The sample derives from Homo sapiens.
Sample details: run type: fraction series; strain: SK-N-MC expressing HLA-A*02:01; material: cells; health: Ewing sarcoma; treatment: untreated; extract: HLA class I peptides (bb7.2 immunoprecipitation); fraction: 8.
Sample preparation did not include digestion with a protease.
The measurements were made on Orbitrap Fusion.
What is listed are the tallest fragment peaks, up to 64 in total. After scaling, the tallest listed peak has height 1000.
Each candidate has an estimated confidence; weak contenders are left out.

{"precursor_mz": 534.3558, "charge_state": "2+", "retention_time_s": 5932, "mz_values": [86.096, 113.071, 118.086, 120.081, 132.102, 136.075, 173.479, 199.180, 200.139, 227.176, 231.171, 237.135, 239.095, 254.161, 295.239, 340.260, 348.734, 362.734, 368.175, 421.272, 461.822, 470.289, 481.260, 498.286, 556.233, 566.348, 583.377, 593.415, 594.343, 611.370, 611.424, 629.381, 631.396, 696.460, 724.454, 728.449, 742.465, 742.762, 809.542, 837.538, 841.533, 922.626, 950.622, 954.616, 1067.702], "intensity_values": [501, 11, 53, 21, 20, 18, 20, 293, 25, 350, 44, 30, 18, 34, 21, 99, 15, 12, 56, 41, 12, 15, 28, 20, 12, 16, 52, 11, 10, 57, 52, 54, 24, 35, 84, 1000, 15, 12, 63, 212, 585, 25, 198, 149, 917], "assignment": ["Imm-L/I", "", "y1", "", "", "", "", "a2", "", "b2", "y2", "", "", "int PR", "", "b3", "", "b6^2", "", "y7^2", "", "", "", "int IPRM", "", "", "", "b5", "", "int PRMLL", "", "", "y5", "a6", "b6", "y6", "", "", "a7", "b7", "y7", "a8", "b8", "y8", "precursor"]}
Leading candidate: ILIPRMLLV
Confidence in the match: 0.99
Alternative assignments: nothing close
Modifications: none; Precursor error: +3.2 ppm; Bond coverage: 8 of 8; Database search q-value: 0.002; From protein: Discoidin domain-containing receptor 2 (DDR2, Q16832); Protein positions: 2-10; Taxon: Homo sapiens; Residues the ladder does not order: none